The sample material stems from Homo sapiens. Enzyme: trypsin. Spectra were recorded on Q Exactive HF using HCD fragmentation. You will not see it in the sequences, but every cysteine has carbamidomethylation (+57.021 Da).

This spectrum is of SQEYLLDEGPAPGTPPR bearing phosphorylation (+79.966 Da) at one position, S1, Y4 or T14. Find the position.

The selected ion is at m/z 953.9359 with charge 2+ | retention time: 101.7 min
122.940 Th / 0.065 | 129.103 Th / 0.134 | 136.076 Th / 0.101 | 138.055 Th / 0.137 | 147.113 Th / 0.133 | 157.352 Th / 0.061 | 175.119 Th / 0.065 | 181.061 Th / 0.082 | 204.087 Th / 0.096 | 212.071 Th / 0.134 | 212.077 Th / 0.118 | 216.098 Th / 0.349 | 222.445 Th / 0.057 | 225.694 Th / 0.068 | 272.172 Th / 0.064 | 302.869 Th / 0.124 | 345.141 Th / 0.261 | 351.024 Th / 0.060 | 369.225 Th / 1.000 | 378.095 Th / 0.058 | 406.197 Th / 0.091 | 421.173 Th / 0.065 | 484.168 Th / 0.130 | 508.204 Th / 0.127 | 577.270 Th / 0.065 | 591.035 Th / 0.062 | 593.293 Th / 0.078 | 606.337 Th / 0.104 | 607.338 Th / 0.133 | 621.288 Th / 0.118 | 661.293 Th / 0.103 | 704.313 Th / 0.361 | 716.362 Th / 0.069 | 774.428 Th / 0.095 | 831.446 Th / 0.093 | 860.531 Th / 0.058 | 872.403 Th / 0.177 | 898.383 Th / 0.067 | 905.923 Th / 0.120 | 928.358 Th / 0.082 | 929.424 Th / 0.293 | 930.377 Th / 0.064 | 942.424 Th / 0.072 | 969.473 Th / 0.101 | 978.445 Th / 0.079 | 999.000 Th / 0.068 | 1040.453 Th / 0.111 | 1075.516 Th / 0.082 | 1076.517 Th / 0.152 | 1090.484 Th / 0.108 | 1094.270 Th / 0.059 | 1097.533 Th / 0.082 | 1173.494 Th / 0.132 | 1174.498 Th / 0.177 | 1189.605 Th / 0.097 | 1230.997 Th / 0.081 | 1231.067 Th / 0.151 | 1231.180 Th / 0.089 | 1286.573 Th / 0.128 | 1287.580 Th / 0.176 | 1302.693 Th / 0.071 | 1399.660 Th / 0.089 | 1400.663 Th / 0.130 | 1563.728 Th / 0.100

Fits T14, not Y4: y6 at 704.313, y8 at 872.403 and y9 at 929.424. Compatible with b2 at 216.098, y6 at 704.313 and y9 at 929.424: T14. Not compatible: S1. Site assignment: T14 (SQEYLLDEGPAPGT(+79.97)PPR).

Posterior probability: 0.99
Annotated peaks: y1 = 175.119; y2 = 272.172; y3 = 369.225; y6 = 704.313; y8 = 872.403; y9 = 929.424; y11 = 1173.494; y12 = 1286.573; y13 = 1399.660; b2 = 216.098; b3 = 345.141; b4 = 508.204; b5 = 621.288; b8 = 978.445; y6-98 = 606.337; y8-98 = 774.428; y9-98 = 831.446; y10-18 = 1040.453; y11-98 = 1075.516; b6-18 = 716.362; a5 = 593.293; int(EYL) = 406.197; int(QEY) = 421.173; imm Y = 136.076; y11 isotope = 1174.498; y12 isotope = 1287.580; y13 isotope = 1400.663